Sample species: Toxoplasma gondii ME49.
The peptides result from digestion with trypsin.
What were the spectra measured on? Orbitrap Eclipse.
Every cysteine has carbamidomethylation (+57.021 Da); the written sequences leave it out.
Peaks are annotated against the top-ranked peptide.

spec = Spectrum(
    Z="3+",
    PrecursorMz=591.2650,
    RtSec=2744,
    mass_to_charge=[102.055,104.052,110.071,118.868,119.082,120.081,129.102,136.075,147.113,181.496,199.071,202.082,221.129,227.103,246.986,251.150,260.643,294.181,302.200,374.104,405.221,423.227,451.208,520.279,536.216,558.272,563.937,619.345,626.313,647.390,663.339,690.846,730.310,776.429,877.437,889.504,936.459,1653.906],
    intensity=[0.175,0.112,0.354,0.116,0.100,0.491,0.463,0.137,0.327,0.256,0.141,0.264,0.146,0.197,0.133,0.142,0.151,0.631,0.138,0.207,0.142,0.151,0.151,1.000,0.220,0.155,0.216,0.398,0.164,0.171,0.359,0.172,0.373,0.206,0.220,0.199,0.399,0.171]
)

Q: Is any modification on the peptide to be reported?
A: Yes, record oxidation on M3 and oxidation on M7.

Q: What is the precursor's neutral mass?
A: 1770.773 Da = 3 × (m/z − 1.00728).

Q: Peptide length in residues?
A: 14 residues long.

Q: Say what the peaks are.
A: 147.11 -> y(1) | 294.18 -> y(2) | 423.23 -> y(3) | 520.28 -> y(4) | 260.64 -> y(4)(2+) | 619.35 -> y(5) | 877.44 -> y(7) | 626.31 -> y(10)(2+) | 690.85 -> y(11)(2+) | 129.10 -> y(1)-H2O | 405.22 -> y(3)-H2O | 374.10 -> b(3)-H2O | 730.31 -> b(6)-H2O | 102.06 -> a(1) | 227.10 -> internal-PE | 104.05 -> imm. M | 120.08 -> imm. F

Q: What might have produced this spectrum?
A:
* EDM[Oxidation]EKVM[Oxidation]EEVPEFK: 99%

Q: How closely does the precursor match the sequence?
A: A theoretical m/z of 591.2637 puts the error at +2.2 ppm.

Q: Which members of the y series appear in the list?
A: y1, y2, y3, y4, y5, y7, y10 and y11.

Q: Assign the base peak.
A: At m/z 520.279 the ion is y(4), which denotes the last 4 residues (PEFK), charge 1+.